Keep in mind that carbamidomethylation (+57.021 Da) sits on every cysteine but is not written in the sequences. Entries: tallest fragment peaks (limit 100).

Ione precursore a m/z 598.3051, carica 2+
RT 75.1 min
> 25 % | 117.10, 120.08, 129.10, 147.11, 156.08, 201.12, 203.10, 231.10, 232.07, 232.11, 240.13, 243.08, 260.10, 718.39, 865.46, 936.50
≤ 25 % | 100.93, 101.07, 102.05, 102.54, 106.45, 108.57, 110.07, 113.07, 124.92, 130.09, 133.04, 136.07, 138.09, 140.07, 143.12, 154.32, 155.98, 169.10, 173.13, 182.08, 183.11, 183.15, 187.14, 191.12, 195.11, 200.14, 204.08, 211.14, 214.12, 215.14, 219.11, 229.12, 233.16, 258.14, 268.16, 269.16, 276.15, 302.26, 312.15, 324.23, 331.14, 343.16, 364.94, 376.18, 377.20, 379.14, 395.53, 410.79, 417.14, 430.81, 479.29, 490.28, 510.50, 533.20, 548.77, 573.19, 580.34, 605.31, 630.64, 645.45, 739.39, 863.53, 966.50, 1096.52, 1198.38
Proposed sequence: VCAFLDLTEK
Confidence in the match: near certain
Calculated mass: 1194.5955 Da; Explained intensity: 40%; Backbone bonds with an ion: 9 of 9; Neutral mass: 1194.596 Da; Order not fixed by the main ion series: none
Peak identities:
y1	147.11
y2	276.15
y3	377.20
y4	490.28
y5	605.31
y6	718.39
y7	865.46
y8	936.50
y9	1096.52
y9^2	548.77
b2	260.10
b3	331.14
y1-18	129.10
y1-17	130.09
y2-18	258.14
a2	232.11
internal-FLD	376.18
internal-CAF	379.14
imm E	102.05
imm F	120.08
imm C(cam)	133.04

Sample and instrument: The biological material was derived from Brugia malayi. Conditions of this sample: material: whole worms; time: adult female; treatment: PNGase F deglycosylation in 18O water; extract: total tryptic peptides (no enrichment). Protease used: trypsin. Fragmentation: HCD; instrument: Q Exactive.